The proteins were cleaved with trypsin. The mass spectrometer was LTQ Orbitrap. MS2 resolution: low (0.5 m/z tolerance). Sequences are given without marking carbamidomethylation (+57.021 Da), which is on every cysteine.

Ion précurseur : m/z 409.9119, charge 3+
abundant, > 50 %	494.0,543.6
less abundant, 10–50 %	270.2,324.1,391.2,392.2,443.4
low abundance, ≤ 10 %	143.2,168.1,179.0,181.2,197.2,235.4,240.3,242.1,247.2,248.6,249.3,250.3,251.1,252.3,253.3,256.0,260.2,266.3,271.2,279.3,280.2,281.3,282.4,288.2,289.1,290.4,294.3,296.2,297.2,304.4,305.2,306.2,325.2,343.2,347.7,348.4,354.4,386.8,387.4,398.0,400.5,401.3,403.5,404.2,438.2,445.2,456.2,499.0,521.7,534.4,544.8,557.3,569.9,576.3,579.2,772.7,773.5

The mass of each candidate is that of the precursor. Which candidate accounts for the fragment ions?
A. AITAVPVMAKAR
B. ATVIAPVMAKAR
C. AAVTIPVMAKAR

Candidate C. Ion matches (b and y): 7 for A, 7 for B and 13 for C.

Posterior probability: 99%
Peak annotations: 143.2 b2; 242.1 b3; 343.2 b4; 386.8 y7²⁺; 443.4 y8²⁺; 456.2 b5; 494.0 y9²⁺; 534.4 y10-H2O²⁺; 543.6 y10²⁺